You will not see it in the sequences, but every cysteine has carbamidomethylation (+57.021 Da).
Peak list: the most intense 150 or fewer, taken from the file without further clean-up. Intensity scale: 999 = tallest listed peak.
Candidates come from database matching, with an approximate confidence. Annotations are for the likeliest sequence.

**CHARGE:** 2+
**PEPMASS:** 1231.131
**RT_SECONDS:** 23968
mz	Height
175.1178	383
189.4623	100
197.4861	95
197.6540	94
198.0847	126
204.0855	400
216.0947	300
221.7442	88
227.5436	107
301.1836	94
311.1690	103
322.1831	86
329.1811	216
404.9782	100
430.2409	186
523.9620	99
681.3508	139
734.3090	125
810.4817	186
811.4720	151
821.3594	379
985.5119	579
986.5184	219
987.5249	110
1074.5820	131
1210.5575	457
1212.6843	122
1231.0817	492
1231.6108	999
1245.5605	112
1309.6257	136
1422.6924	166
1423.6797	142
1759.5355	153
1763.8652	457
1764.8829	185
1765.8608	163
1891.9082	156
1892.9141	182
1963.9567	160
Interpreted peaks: 175.1178 y1 | 821.3594 y7 | 1210.5575 y10 | 1309.6257 y11 | 1422.6924 y12 | 1763.8652 y16 | 1891.9082 y18 | 216.0947 b2 | 329.1811 b3 | 198.0847 b2-18 | 311.1690 b3-18 | 681.3508 b8-17 | 301.1836 a3 | 1764.8829 y16 isotope | 1892.9141 y18 isotope
Peptide matches: {"NTLVAAGAGGQVLVFELSEEATER": 0.90}
Bond coverage: 9 of 23; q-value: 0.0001; Protein: Lethal giant larvae homologue 2 domain-containing protein (TRIADDRAFT_31093, B3S8G3); Residues: 478-501

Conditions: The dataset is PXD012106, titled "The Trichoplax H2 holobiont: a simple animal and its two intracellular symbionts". In terms of species, the sample is from Trichoplax sp. H2. Conditions of this sample: material: whole animals. Proteolysis: trypsin. Instrument: Q Exactive (fragmentation by HCD).